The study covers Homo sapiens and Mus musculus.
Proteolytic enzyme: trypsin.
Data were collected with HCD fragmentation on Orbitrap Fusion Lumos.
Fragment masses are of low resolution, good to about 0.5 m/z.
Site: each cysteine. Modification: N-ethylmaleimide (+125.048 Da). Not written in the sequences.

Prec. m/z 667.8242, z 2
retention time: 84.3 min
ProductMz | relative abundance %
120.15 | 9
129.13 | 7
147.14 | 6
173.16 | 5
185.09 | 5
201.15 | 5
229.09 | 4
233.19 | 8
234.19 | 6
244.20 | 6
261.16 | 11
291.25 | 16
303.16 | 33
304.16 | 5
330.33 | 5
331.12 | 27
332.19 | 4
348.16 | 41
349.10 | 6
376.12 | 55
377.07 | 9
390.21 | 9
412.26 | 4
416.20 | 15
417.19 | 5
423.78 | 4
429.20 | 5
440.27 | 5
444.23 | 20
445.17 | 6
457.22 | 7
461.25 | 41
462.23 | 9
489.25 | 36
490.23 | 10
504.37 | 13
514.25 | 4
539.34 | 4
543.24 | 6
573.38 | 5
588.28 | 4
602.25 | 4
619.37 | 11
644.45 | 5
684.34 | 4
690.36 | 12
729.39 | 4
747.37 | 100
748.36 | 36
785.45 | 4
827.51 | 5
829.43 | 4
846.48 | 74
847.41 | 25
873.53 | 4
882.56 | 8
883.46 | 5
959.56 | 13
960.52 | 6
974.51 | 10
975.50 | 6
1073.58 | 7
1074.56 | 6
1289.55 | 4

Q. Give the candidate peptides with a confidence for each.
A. CFIVGADNVGSK
P(correct): 0.99
Could also be: none found

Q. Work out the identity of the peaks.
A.
747.37 → y8
846.48 → y9
376.12 → b2
348.16 → a2
461.25 → a3
489.25 → b3
748.36 → y8 iso1
847.41 → y9 iso1
291.25 → y3
959.56 → y10
504.37 → y5
690.36 → y7
619.37 → y6
490.23 → b3 iso1
120.15 → imm(F)
377.07 → b2 iso1
390.21 → y4
1073.58 → a10
129.13 → y1-H2O
960.52 → y10 iso1
147.14 → y1
234.19 → y2
201.15 → a1
829.43 → y9-NH3
602.25 → y6-NH3
588.28 → b4
729.39 → y8-H2O
423.78 → y9++

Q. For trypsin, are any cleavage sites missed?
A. Missed cleavages: none.

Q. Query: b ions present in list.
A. b2, b3 and b4.

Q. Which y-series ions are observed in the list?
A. y1, y2, y3, y4, y5, y6, y7, y8, y9 and y10.

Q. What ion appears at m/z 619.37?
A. Assignment for m/z 619.37: y6, i.e. the last 6 residues (DNVGSK), charge 1+.